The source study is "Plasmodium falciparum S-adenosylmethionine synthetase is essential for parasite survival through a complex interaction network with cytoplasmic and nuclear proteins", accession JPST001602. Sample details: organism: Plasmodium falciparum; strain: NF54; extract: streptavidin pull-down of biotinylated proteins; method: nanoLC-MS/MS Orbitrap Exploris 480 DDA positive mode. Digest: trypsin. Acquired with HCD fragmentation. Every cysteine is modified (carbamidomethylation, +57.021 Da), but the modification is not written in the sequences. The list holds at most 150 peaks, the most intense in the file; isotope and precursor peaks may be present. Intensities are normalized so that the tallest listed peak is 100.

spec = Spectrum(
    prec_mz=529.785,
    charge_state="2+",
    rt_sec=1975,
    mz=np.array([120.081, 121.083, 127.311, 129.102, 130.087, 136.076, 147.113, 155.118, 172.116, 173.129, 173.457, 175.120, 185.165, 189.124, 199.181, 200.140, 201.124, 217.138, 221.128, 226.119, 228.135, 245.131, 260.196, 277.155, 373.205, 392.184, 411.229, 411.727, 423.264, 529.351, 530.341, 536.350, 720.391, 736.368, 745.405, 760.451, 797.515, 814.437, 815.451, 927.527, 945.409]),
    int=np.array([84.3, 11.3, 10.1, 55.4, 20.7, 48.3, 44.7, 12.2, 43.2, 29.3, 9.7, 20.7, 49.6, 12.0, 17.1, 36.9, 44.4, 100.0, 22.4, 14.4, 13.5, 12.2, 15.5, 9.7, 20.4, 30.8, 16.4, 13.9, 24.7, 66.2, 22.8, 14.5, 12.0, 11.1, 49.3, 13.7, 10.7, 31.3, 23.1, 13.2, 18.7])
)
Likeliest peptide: MLYDIYLK [high]
PTMs: none
Calculated mass: 1057.5518 Da
Interpreted peaks: a2 = 217.138 | y1-H2O = 129.102 | immonium Y = 136.076 | y1 = 147.113 | y6 = 814.437 | int. LYD = 392.184 | y3 = 423.264 | y1-NH3 = 130.087 | y2 = 260.196 | y4 = 536.350 | y7 = 927.527 | b2 = 245.131